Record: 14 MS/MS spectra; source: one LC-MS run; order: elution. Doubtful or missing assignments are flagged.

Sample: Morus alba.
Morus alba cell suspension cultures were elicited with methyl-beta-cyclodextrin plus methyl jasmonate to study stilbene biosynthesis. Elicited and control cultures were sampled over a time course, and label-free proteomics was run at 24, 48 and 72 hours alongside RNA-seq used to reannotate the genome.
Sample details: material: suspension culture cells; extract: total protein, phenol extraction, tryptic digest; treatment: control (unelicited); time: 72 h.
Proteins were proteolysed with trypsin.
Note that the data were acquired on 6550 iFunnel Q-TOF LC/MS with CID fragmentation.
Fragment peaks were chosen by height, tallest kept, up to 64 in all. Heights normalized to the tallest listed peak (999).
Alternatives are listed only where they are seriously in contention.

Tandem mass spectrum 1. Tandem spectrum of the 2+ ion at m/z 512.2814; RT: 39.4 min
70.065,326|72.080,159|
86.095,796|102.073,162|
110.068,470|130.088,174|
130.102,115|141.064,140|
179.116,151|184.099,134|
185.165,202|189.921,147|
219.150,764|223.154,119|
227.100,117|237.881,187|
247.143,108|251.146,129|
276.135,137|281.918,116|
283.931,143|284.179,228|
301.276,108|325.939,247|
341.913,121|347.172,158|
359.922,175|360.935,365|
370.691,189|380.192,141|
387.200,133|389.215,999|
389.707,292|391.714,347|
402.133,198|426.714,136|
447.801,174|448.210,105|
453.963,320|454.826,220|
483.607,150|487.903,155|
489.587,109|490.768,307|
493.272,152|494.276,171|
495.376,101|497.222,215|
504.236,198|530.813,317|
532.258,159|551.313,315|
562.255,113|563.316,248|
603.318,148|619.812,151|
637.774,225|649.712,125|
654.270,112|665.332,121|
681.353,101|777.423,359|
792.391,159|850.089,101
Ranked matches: unassigned

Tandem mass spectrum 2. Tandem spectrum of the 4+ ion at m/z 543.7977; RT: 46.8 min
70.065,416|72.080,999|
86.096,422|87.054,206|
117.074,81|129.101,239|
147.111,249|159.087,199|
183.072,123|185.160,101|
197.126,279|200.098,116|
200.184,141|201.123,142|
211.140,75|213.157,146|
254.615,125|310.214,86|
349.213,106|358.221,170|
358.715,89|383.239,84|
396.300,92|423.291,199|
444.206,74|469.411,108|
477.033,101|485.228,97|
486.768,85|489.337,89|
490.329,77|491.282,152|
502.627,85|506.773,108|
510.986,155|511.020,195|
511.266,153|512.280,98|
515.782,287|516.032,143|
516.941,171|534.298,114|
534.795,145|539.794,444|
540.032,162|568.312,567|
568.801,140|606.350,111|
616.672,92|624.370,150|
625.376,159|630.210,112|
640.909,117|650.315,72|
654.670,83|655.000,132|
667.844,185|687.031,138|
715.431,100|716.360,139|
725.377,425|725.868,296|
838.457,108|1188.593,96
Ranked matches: unidentified

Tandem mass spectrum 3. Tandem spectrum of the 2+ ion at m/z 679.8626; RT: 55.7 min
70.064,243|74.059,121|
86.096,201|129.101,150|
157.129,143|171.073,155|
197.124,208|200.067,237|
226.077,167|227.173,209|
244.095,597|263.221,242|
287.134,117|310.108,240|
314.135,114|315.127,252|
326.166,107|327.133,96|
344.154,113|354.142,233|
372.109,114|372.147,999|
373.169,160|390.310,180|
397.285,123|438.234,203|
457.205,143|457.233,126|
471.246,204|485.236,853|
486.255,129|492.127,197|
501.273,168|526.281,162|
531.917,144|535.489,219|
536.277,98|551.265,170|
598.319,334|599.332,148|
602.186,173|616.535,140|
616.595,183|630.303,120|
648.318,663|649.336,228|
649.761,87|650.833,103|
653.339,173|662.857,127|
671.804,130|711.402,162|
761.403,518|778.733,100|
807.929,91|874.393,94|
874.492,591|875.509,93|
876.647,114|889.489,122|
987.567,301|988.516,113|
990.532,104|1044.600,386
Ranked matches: {"(+27.99)-TNAGILLPESSTK": "90%"}
Modifications: formylation on the N-terminus
Monoisotopic mass: 1357.7089 Da
Bonds covered: 7 of 12
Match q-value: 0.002
Protein match: Protein groES (L484_010016, W9QG08)
Ions assigned: 551.265 is y5 | 648.318 is y6 +P | 761.403 is y7 +L | 874.492 is y8 +L | 987.567 is y9 +I | 1044.600 is y10 +G | 244.095 is b2 +(+27.99)-TN | 315.127 is b3 +A | 372.147 is b4 +G | 485.236 is b5 +I | 598.319 is b6 +L | 711.402 is b7 +L | 129.101 is y1-18 | 630.303 is y6-18 | 354.142 is b4-18 | 287.134 is a3 | 344.154 is a4 | 227.173 is internal IL | 314.135 is internal PES | 70.064 is Imm-P | 74.059 is Imm-T | 86.096 is Imm-L/I

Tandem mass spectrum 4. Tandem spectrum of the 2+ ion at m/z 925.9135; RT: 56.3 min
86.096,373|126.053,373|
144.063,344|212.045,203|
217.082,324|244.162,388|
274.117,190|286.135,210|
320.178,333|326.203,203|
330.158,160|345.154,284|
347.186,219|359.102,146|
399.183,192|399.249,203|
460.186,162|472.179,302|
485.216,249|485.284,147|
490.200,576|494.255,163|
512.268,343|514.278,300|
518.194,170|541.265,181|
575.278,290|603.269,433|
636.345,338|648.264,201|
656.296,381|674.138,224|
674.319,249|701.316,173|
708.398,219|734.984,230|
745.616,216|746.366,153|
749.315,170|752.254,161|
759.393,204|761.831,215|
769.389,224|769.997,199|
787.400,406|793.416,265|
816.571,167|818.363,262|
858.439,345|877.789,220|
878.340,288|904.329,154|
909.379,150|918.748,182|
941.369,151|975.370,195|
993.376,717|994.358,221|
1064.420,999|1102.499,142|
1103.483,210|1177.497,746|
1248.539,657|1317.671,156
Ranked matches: unassigned

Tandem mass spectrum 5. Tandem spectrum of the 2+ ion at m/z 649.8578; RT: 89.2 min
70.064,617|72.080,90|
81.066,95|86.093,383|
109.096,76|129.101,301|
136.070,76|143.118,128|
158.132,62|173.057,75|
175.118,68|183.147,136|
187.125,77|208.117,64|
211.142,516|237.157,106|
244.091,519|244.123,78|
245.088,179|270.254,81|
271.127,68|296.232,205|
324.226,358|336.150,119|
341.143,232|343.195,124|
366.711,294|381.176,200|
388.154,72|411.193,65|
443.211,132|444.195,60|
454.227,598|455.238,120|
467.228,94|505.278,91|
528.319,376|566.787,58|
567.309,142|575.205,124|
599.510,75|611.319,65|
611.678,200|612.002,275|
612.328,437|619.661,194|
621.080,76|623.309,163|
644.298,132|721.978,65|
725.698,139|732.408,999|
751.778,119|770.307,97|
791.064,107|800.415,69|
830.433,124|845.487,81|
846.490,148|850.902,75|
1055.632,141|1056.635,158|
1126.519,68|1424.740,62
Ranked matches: {"(+27.99)-SGAPLIPLAEFR": "70%", "S(+27.99)GAPLIPLAEFR": "15%"}
Positional isomers that this scan does not fully resolve.
Protein match: UspA domain-containing protein (L484_023651, W9RS34)
Ions assigned (first sequence): 175.118 is y1 +R | 732.408 is y6 | 366.711 is y6^2 | 845.487 is y7 +I | 1055.632 is y9 +PL | 528.319 is y9^2 | 173.057 is b2 +(+27.99)-SG | 244.091 is b3 +A | 341.143 is b4 +P | 454.227 is b5 +L | 567.309 is b6 +I | 324.226 is internal PLI | 70.064 is Imm-P | 86.093 is Imm-L/I | 1056.635 is y9 M+1

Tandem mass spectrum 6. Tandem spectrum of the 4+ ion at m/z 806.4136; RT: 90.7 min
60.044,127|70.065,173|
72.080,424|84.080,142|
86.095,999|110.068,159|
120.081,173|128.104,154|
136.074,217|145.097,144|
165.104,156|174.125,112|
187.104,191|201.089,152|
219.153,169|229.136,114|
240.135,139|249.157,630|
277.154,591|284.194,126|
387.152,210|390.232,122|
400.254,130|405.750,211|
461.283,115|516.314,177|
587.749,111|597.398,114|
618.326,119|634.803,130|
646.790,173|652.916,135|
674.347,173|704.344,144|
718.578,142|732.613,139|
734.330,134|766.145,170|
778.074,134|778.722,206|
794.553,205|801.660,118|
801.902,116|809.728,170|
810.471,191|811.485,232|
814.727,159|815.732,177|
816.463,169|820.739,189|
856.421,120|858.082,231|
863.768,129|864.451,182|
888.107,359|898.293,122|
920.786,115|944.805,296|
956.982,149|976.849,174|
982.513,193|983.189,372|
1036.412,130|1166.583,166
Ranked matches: no peptide assigned

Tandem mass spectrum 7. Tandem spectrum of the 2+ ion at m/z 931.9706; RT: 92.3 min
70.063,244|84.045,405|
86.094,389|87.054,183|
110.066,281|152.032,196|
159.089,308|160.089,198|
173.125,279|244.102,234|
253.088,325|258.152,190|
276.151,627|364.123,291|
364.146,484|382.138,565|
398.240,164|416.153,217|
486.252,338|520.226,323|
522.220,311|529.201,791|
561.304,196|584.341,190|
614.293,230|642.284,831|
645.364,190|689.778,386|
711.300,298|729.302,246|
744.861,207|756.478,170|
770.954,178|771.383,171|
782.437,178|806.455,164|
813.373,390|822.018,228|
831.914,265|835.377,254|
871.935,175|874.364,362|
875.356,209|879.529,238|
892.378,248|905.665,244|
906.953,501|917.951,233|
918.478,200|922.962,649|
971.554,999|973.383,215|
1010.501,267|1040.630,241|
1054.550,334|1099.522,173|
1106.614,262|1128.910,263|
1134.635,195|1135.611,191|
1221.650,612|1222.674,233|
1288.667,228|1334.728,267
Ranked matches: {"(+27.99)-HSEFISYPISLWVEK": "55%", "HS(+27.99)EFISYPISLWVEK": "30%"}
Positional isomers that this scan does not fully resolve.
Protein match: Heat shock cognate protein 80 (L484_020213, W9RXY8)
Ions assigned (first sequence): 276.151 is y2 +EK | 561.304 is y4 +WV | 971.554 is y8 | 1134.635 is y9 +Y | 1221.650 is y10 +S | 1334.728 is y11 +I | 382.138 is b3 +(+27.99)-HSE | 529.201 is b4 +F | 642.284 is b5 +I | 892.378 is b7 +SY | 744.861 is b12^2 | 364.123 is b3-18 | 711.300 is b6-18 | 874.364 is b7-18 | 614.293 is a5 | 922.962 is parent-18^2 | 364.146 is internal SEF | 70.063 is Imm-P | 84.045 is Imm-E-18 | 86.094 is Imm-L/I | 159.089 is Imm-W

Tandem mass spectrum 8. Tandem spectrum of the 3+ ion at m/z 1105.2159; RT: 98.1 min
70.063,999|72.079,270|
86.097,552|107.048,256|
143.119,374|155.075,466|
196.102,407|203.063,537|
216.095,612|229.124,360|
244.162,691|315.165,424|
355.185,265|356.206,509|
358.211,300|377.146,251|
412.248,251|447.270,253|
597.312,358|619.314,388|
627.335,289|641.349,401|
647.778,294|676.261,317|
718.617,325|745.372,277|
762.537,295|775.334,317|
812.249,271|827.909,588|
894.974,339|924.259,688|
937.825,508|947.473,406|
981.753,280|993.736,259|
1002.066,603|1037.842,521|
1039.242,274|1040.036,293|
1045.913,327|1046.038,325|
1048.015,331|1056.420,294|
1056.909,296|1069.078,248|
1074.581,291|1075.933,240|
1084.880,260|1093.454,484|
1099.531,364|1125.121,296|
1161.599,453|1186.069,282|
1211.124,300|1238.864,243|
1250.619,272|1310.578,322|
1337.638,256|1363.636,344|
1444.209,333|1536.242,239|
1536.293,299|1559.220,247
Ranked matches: {"WEIDGLVEYISGGPQPGGMYFAVAHGVHAVR with an M+1 precursor": "60%"}
Ions assigned: 947.473 is y18^2 | 1048.015 is y21^2 +SGG | 1186.069 is y23^2 +YI | 1250.619 is y24^2 +E | 70.063 is Imm-P | 72.079 is Imm-V | 86.097 is Imm-L/I

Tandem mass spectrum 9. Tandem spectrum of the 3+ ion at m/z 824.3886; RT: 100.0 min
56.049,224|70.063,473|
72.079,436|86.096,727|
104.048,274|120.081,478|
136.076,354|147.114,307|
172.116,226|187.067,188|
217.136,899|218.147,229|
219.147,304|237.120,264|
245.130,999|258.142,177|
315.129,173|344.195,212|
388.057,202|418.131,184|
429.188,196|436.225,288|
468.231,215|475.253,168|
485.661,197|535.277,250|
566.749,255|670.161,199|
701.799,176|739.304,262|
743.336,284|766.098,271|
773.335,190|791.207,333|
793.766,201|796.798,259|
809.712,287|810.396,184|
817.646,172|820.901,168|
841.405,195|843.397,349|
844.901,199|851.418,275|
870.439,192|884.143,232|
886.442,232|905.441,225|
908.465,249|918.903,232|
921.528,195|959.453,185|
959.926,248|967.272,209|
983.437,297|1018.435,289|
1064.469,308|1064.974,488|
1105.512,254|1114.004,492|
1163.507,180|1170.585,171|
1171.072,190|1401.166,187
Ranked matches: none found

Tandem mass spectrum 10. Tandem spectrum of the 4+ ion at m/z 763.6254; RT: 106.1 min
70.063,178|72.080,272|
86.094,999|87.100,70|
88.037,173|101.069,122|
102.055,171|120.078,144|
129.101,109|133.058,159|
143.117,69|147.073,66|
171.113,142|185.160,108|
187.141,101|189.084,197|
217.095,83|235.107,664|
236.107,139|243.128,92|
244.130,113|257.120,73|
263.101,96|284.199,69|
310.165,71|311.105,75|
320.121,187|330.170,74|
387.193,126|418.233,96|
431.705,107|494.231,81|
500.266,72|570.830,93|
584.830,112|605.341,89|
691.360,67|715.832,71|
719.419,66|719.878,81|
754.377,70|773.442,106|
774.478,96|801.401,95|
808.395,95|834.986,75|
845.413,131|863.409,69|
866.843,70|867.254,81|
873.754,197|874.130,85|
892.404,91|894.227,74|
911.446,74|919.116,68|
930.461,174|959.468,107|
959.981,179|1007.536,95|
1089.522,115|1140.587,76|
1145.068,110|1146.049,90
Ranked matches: {"DFGIDTLIEEDLGSDWDKVVFTHGVDK with an M+1 precursor": "70%"}
Ions assigned: 418.233 is y4 | 845.413 is y15^2 | 959.468 is y17^2 +DL | 1145.068 is y20^2 +IEE | 801.401 is y21^3 +L | 263.101 is b2 +DF | 320.121 is b3 +G | 930.461 is b25^3 | 129.101 is y1-18 | 244.130 is y2-18 | 808.395 is y14-17^2 | 235.107 is a2 | 72.080 is Imm-V | 86.094 is Imm-L/I | 102.055 is Imm-E | 120.078 is Imm-F

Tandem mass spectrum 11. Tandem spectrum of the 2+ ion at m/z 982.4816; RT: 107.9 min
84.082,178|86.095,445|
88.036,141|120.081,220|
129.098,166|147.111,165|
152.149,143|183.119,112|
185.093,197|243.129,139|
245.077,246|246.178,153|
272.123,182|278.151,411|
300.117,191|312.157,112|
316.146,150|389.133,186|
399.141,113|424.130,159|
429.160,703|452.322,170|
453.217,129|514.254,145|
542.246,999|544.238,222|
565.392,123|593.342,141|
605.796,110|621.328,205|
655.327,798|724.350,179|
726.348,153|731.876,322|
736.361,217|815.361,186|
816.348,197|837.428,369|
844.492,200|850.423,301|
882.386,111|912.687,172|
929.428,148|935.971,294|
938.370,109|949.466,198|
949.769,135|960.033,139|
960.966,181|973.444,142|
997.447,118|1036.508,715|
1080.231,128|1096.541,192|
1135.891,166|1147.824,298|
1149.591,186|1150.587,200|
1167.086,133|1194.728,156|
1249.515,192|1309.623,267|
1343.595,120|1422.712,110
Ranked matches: {"(+27.99)-GVDELLC(+57.02)ISVNDPFVMK": "90%"}
Modifications: formylation on the N-terminus and carbamidomethylation on C7
Monoisotopic mass: 1962.9431 Da
Bonds covered: 13 of 16
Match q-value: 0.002
Protein match: Glutaredoxin-dependent peroxiredoxin (L484_001936, W9SEV0)
Ions assigned: 147.111 is y1 +K | 278.151 is y2 +M | 736.361 is y6 | 850.423 is y7 +N | 949.466 is y8 +V | 1036.508 is y9 +S | 1149.591 is y10 +I | 1309.623 is y11 +C(+57.02) | 1422.712 is y12 +L | 185.093 is b2 +(+27.99)-GV | 300.117 is b3 +D | 429.160 is b4 +E | 542.246 is b5 +L | 655.327 is b6 +L | 815.361 is b7 +C(+57.02) | 1343.595 is b12 | 997.447 is b9-18 | 1096.541 is b10-18 | 272.123 is a3 | 245.077 is internal DE | 86.095 is Imm-L/I | 120.081 is Imm-F | 1150.587 is y10 M+1

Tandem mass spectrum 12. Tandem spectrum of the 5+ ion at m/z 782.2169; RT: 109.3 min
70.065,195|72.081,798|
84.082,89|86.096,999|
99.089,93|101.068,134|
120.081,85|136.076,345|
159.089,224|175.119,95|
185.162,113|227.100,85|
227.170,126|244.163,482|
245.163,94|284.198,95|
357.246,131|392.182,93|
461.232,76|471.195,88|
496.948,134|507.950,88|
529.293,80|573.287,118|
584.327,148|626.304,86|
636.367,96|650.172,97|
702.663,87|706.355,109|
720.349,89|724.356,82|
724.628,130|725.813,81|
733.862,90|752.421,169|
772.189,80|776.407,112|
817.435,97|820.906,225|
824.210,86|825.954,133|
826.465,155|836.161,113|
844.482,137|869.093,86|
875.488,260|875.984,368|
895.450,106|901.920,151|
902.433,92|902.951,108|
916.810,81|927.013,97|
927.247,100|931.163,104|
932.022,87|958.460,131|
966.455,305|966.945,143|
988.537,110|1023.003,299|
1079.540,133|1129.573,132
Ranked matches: {"VPVLVHHDKPLAESQVILEYIDETWENYPILPK with a sodium ion in place of a proton (+21.982 Da) (unlocalised)": "40%"}
Ions assigned: 244.163 is y2 +PK | 357.246 is y3 +L | 284.198 is y5^2 +PI | 844.482 is y7 +NY | 706.355 is y11^2 | 901.920 is y14^2 +YID | 966.455 is y15^2 +E | 1023.003 is y16^2 +L | 1079.540 is y17^2 +I | 825.954 is b15^2 | 875.488 is b16^2 +V | 932.022 is b17^2 +I | 916.810 is b24^3 | 817.435 is b15-17^2 | 392.182 is internal YID | 70.065 is Imm-P | 72.081 is Imm-V | 86.096 is Imm-L/I | 136.076 is Imm-Y | 159.089 is Imm-W | 875.984 is b16^2 M+1

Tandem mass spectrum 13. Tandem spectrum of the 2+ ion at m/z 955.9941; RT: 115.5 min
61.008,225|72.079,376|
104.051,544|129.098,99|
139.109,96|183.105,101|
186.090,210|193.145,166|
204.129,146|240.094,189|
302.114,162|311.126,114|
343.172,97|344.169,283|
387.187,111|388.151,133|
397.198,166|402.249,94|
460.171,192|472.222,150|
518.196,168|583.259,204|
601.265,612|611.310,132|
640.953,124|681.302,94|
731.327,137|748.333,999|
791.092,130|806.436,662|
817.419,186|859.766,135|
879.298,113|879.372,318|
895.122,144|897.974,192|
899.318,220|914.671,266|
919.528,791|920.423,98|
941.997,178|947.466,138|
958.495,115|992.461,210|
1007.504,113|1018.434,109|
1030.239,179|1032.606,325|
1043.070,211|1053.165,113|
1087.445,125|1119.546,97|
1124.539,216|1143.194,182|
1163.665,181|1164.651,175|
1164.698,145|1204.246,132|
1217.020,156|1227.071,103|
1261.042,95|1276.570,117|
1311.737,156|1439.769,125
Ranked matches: {"(+27.99)-LAMQEFMILPVGASTFK": "40%"}
Ions assigned: 806.436 is y8 | 919.528 is y9 +L | 1032.606 is y10 +I | 1163.665 is y11 +M | 1439.769 is y13 +EF | 344.169 is b3 +(+27.99)-LAM | 472.222 is b4 +Q | 601.265 is b5 +E | 748.333 is b6 +F | 879.372 is b7 +M | 992.461 is b8 +I | 583.259 is b5-18 | 947.466 is parent-17^2 | 72.079 is Imm-V | 104.051 is Imm-M

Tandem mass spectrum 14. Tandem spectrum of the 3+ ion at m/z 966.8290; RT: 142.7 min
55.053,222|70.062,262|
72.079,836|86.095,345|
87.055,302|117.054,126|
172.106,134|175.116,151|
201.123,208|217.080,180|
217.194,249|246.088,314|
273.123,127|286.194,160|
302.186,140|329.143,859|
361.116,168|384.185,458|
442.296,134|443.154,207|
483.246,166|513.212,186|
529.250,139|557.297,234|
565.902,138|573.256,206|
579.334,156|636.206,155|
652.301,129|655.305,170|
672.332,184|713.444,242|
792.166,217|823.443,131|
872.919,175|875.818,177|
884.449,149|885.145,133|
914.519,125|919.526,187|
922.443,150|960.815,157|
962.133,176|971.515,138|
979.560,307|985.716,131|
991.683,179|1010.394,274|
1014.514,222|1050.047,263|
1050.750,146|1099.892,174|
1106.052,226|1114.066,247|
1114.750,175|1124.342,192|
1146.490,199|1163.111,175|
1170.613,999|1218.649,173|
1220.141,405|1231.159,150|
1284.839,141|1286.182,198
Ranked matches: no peptide assigned